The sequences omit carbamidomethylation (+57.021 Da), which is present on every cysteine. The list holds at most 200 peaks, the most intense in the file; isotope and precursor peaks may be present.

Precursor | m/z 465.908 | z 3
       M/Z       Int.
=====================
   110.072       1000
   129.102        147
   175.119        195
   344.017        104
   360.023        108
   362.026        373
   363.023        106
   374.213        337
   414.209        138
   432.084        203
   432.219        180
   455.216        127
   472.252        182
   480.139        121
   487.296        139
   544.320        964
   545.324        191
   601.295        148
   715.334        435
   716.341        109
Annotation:
- 175.119: y1
- 374.213: y3
- 487.296: y4
- 544.320: y5
- 472.252: b4
- 601.295: b5
- 715.334: b6
- 455.216: b8²⁺
- 110.072: imm. H
- 545.324: y5 iso1
- 716.341: b6 iso1
First choice: RLSN[+0.9840]ENHGIAQR - 0.95
Modified residues: deamidation on N4
Chemical formula: C56H94N22O20
Calculated monoisotopic mass: 1394.7015 Da
Intensity explained: 72%
Protein match: Inter-alpha-trypsin inhibitor heavy chain H2 (ITIH2, P19823)
Location: 464-475
Organism: Homo sapiens
Neutral mass: 1394.702 Da
Order taken from the database: R1-N4, A10-Q11

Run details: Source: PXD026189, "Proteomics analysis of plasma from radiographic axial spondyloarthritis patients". This one is from Homo sapiens. The digest was prepared with trypsin. The spectra were recorded on Q Exactive HF.